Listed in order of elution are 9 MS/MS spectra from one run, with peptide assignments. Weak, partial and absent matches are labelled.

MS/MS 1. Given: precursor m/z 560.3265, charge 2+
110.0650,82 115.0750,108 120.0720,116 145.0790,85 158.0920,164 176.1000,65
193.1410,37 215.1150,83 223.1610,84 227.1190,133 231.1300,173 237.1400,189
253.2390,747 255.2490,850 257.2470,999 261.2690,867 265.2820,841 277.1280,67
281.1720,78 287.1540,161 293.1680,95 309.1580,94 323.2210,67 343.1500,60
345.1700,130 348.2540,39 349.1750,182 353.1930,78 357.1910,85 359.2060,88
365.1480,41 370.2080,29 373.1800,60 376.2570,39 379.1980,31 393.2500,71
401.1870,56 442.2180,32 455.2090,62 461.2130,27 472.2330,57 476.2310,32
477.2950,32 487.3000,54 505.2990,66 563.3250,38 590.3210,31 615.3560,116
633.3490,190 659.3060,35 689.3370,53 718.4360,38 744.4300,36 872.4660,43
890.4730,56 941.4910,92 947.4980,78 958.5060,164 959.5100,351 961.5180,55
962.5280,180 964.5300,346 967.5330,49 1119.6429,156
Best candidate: [TMTpro]-AEQIQAR 85%
Assignments: 487.3000 -> y4, 615.3560 -> y5, 376.2570 -> b1, 505.2990 -> b2, 633.3490 -> b3, 158.0920 -> y1-17, 357.1910 -> y3-17, 348.2540 -> a1, 477.2950 -> a2, 1119.6429 -> precursor

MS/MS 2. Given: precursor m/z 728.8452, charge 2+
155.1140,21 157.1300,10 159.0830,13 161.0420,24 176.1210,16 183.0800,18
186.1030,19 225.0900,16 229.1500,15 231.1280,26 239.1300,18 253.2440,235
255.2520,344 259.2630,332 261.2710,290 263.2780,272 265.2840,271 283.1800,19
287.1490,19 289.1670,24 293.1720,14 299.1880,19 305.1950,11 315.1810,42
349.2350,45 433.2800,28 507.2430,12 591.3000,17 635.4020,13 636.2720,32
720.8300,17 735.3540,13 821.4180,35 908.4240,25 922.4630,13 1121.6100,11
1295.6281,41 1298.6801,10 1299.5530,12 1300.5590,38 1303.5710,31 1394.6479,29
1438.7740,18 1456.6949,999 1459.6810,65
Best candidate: [TMTpro]-QC[Carbamidomethyl]IDEC[Carbamidomethyl]TAR 90%
Assignments: 507.2430 -> y4, 636.2720 -> y5, 433.2800 -> b1, 821.4180 -> b4

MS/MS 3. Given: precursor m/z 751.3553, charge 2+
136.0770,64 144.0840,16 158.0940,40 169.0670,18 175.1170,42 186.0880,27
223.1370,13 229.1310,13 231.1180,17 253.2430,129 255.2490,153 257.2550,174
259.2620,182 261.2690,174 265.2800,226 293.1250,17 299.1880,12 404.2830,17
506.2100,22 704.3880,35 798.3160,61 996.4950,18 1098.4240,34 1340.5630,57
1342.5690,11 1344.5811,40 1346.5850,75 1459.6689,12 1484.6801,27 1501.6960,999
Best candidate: [TMTpro]-VGQDYEGGGC[Carbamidomethyl]R 90%
Assignments: 175.1170 -> y1, 506.2100 -> y5, 798.3160 -> y7, 1098.4240 -> y10, 404.2830 -> b1, 704.3880 -> b4, 996.4950 -> b6, 158.0940 -> y1-17, 1501.6960 -> precursor, 136.0770 -> imm Y

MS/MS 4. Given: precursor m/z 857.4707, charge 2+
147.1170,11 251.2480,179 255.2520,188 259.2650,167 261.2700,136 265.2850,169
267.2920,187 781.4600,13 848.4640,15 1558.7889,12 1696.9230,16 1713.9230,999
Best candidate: [TMTpro]-VESGQQNDTK[TMTpro] 60%
Assignments: 848.4640 -> precursor-18^2, 1713.9230 -> precursor

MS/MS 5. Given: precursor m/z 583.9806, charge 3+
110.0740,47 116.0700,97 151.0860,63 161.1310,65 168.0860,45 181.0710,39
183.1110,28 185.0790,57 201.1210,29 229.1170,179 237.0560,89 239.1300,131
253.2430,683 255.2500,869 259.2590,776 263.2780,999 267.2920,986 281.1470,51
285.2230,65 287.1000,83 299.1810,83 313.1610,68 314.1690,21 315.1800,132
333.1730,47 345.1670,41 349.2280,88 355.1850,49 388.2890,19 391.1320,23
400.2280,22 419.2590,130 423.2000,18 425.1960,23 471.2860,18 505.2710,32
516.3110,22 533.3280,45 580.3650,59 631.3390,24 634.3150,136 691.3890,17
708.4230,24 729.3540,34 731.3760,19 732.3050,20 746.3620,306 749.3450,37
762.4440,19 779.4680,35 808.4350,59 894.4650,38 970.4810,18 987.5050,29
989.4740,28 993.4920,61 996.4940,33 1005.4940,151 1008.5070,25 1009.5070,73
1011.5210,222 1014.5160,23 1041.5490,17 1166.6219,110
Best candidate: [TMTpro]-NPDDPQAQEK[TMTpro] 90%
Assignments: 580.3650 -> y2, 708.4230 -> y3, 779.4680 -> y4, 419.2590 -> b1, 516.3110 -> b2, 631.3390 -> b3, 746.3620 -> b4

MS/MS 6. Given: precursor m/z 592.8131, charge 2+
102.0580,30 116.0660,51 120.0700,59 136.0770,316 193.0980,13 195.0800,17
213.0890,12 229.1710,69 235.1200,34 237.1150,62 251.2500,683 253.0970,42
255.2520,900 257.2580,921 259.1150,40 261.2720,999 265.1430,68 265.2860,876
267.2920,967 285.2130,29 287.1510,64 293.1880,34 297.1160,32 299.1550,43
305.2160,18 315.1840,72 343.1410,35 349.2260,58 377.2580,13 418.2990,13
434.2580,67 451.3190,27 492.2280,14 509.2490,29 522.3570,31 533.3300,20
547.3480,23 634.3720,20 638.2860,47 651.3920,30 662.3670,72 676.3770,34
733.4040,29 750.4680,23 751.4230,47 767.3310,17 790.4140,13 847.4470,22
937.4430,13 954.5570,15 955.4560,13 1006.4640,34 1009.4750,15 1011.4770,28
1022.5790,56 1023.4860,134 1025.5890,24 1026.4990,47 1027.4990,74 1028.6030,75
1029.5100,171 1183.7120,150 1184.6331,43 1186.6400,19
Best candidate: [TMTpro]-LEENGYR 90%
Assignments: 509.2490 -> y4, 638.2860 -> y5, 767.3310 -> y6, 418.2990 -> b1, 547.3480 -> b2, 676.3770 -> b3, 790.4140 -> b4, 847.4470 -> b5, 492.2280 -> y4-17, 136.0770 -> imm Y, 305.2160 -> intact tag

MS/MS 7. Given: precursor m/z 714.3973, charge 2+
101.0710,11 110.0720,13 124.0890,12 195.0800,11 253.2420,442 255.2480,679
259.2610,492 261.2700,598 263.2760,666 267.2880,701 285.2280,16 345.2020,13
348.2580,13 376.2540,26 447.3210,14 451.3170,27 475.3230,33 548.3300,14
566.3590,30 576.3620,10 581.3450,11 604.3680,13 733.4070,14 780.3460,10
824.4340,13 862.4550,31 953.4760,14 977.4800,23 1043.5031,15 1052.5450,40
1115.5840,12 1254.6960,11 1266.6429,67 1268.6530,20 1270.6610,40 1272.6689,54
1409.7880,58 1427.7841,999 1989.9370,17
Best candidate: [TMTpro]-AVEEEDK[TMTpro] 90%
Assignments: 451.3170 -> y1, 824.4340 -> y4, 953.4760 -> y5, 1052.5450 -> y6, 376.2540 -> b1, 475.3230 -> b2, 604.3680 -> b3, 733.4070 -> b4, 862.4550 -> b5, 977.4800 -> b6, 548.3300 -> y2-18, 348.2580 -> a1, 447.3210 -> a2, 576.3620 -> a3, 1427.7841 -> precursor

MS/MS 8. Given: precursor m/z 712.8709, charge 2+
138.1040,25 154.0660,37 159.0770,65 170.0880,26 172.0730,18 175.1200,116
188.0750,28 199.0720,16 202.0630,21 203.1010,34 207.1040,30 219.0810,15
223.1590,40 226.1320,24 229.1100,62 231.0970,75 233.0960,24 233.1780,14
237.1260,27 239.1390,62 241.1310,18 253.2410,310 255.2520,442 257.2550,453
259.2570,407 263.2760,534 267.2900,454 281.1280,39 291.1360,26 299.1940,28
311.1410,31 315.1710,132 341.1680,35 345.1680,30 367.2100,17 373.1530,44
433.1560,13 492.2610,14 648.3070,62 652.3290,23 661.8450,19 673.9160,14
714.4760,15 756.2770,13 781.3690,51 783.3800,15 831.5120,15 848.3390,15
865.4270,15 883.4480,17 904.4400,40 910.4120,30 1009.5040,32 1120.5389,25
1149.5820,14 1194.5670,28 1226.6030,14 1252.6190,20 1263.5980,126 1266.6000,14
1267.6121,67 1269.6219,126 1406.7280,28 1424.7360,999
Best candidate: [TMTpro]-TDMEEVIQR 90%
Assignments: 175.1200 -> y1, 904.4400 -> y7, 652.3290 -> b3, 781.3690 -> b4, 910.4120 -> b5, 1424.7360 -> precursor

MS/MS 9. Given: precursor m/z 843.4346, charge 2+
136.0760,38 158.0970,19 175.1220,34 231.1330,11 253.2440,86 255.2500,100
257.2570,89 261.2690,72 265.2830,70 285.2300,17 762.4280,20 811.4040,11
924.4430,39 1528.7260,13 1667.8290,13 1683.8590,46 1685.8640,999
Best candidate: [TMTpro]-VSGVDGYETEGIR 60%
Assignments: 175.1220 -> y1, 924.4430 -> y8, 762.4280 -> b5, 1685.8640 -> precursor, 136.0760 -> imm Y

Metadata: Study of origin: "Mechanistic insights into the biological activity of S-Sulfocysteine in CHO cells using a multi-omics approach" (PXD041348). Species: Cricetulus griseus. Recorded for this sample: run type: fraction series; strain: CHO-K1 GS; material: cells; extract: tryptic peptides, high pH reversed-phase fraction; fraction: fraction 1. Peptides were generated by digestion with trypsin. Analysis was carried out on timsTOF Pro.